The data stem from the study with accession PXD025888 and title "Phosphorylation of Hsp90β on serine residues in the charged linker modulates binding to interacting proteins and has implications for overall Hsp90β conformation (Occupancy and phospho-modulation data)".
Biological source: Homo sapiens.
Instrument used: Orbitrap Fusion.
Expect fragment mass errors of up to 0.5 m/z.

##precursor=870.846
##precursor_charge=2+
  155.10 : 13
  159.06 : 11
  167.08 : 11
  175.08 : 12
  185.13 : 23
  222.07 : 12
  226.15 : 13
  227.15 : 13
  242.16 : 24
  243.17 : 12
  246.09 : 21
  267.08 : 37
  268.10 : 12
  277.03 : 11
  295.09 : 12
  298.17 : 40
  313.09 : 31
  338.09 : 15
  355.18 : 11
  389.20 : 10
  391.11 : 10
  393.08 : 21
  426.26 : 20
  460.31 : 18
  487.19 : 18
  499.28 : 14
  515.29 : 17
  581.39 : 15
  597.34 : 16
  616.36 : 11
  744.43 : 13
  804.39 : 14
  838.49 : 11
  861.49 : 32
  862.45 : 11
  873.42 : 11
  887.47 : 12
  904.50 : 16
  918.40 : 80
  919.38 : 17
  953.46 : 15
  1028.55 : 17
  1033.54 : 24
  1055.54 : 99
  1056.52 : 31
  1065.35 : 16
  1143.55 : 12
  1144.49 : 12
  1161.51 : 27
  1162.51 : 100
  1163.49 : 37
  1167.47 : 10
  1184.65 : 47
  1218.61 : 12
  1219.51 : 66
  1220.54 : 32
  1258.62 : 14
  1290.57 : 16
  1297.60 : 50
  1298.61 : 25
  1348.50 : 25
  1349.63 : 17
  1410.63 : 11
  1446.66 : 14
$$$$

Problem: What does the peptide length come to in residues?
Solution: Peptide length = 17 residues.

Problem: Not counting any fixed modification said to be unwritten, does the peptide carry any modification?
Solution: Yes. Modification entry: oxidation on M4 and a heavy SILAC label on R17.

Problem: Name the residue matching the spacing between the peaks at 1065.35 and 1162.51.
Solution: It works out to 97.16, which fits proline (P) (residue mass 97.05).

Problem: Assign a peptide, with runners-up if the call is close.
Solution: {"MGGM[+15.9949]EGPFGGGMENMGR[+10.0083]": "highly likely"}

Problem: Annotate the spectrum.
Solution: 1162.51 is y(11) | 918.40 is y(9) | 1219.51 is y(12) | 1163.49 is y(11) M+1 | 1220.54 is y(12) M+1 | 861.49 is y(8) | 1348.50 is y(13) | 242.16 is y(2) | 185.13 is y(1) | 393.08 is b(4) | 246.09 is b(3) | 487.19 is y(4) | 1349.63 is y(13) M+1 | 1065.35 is y(10) | 804.39 is y(7) | 616.36 is y(5) | 862.45 is y(8) M+1 | 167.08 is y(1)-18 | 355.18 is y(3)-18